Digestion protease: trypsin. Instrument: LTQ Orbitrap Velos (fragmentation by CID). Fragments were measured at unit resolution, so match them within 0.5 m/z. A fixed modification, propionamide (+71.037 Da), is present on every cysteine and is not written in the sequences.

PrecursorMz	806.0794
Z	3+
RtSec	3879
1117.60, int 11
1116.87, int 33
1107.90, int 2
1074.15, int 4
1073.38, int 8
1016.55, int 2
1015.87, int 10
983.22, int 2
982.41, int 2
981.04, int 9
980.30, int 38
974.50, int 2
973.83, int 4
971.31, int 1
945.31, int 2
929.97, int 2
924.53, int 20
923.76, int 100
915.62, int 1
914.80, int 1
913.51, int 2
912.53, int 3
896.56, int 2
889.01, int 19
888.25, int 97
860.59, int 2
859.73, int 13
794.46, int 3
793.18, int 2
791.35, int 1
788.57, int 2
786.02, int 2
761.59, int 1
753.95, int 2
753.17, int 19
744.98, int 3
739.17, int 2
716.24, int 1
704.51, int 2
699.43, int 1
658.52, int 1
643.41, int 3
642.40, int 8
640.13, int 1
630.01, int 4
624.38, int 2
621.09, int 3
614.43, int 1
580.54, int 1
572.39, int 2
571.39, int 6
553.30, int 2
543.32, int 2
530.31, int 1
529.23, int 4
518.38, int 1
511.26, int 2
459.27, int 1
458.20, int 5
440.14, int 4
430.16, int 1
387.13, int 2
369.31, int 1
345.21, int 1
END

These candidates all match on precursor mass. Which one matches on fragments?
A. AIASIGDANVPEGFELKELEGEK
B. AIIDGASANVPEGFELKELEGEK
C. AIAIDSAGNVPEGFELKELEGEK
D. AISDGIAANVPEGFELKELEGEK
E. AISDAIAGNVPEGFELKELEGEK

E fits best.

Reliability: confident, 99%
What each peak is: 753.17 [y13^2+]; 859.73 [y15^2+ +NV]; 888.25 [y16^2+ +G]; 923.76 [y17^2+ +A]; 980.30 [y18^2+ +I]; 1015.87 [y19^2+ +A]; 1116.87 [y21^2+ +SD]; 458.20 [b5]; 571.39 [b6 +I]; 642.40 [b7 +A]; 912.53 [b10 +GNV]; 553.30 [b6-18]; 624.38 [b7-18]; 459.27 [b5 13C]; 572.39 [b6 13C]; 643.41 [b7 13C]; 913.51 [b10 13C]